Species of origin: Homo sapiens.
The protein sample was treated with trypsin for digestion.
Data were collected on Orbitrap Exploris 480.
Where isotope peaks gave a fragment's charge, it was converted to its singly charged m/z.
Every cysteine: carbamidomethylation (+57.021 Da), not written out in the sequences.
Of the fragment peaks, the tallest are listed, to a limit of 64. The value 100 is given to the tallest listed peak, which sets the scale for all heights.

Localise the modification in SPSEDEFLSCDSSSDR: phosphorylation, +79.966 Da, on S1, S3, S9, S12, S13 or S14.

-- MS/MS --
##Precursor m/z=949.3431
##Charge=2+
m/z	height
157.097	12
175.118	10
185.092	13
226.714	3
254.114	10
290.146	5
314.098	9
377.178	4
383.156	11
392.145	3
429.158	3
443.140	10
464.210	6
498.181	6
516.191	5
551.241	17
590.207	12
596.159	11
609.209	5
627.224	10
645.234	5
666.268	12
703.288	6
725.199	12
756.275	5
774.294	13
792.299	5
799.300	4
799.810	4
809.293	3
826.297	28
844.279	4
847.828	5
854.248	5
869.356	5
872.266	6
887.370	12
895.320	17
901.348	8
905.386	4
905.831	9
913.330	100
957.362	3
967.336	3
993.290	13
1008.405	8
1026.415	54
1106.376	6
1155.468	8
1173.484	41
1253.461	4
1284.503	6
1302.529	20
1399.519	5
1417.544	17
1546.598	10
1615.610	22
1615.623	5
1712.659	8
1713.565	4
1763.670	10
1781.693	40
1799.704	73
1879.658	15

What is seen for b2 at 185.092 and y15 2+ at 905.831 fits S3 and does not fit S1. Putting the modification on S3 matches y8 at 913.330, y9 at 1026.415 and y10 at 1173.484; putting it on S9 does not. The observation of y8 at 913.330, y9 at 1026.415 and y10 at 1173.484 is consistent with S3 and inconsistent with S12. The residue carrying it is S3: SPS(+79.97)EDEFLSCDSSSDR.

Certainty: very high
What each peak is: 913.330 (y8); 1026.415 (y9); 1173.484 (y10); 826.297 (y7); 1302.529 (y11); 1417.544 (y12); 895.320 (y8-H2O); 551.241 (y5); 774.294 (b7-H3PO4); 185.092 (b2); 157.097 (a2); 725.199 (b6); 666.268 (y6); 887.370 (b8-H3PO4); 383.156 (b4-H3PO4); 596.159 (b5); 254.114 (b3-H3PO4); 1546.598 (y13); 627.224 (b6-H3PO4); 175.118 (y1); 905.831 (y15 2+); 1155.468 (y10-H2O); 1712.659 (y15-H3PO4); 1008.405 (y9-H2O); 1284.503 (y11-H2O); 498.181 (b5-H3PO4); 464.210 (y4); 872.266 (b7); 1615.623 (y14-H3PO4); 290.146 (y2); 844.279 (a7); 377.178 (y3); 392.145 (internal-DEF); 967.336 (b8-H2O)